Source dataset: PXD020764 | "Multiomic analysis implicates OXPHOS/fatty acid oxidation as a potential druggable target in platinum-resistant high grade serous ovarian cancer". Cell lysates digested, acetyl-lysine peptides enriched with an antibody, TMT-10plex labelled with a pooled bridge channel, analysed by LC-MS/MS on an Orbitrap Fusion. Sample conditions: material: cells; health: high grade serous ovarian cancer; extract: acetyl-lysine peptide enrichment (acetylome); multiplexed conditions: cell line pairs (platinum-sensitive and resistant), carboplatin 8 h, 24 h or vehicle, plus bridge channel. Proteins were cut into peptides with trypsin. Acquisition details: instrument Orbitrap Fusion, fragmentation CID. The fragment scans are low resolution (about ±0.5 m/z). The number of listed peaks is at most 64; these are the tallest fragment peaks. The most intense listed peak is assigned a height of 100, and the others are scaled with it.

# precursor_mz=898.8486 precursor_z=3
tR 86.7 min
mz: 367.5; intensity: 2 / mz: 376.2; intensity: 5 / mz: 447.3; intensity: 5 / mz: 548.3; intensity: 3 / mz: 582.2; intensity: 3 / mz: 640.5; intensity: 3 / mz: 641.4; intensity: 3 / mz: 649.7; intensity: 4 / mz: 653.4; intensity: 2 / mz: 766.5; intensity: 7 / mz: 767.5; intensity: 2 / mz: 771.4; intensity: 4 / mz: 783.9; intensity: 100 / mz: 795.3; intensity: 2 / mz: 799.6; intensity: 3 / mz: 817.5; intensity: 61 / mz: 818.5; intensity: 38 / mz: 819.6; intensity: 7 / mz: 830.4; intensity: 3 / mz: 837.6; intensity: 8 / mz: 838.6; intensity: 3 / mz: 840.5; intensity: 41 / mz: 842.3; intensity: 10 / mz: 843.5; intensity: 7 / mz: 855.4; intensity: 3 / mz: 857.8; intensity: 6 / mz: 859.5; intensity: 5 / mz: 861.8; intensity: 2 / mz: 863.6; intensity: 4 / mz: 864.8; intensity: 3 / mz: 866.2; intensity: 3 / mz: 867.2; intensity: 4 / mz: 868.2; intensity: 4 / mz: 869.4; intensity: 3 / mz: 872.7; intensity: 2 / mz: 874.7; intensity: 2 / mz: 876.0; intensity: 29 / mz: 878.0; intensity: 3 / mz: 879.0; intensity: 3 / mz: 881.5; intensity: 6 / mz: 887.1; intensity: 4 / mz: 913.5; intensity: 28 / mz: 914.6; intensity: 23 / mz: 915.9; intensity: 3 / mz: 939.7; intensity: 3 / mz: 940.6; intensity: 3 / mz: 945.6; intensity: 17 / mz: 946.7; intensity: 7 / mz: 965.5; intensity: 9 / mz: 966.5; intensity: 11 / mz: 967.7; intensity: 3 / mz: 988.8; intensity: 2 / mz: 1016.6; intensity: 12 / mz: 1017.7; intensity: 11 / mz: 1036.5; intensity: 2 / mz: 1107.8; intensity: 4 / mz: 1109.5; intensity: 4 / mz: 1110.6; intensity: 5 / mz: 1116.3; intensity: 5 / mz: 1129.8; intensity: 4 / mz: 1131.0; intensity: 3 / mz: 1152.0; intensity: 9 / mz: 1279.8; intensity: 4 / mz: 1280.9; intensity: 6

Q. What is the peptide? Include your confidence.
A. (+229.16)-VQGAWAAPVK(+42.01)SQAIAQPATTAK(+229.16)
Estimated confidence: 99%

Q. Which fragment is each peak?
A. y1 376.2; y2 447.3; y3 548.3; b5 771.4; y6 817.5; y6 isotope 818.5; b14++ 840.5; b6 842.3; b6 isotope 843.5; b7 913.5; y7 945.6; y7 isotope 946.7; y8 1016.6; b9 1109.5; y9 1129.8; y9 isotope 1131.0; b10 1279.8

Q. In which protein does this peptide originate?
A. Alpha-ketoglutarate-dependent dioxygenase alkB homolog 3 (ALKBH3, Q96Q83), residues 10 to 31.

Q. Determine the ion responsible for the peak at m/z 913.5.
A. mz=913.5; ion=b7; description=the first 7 residues (VQGAWAA), charge 1+

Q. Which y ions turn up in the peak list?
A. y1, y2, y3, y6, y7, y8 and y9.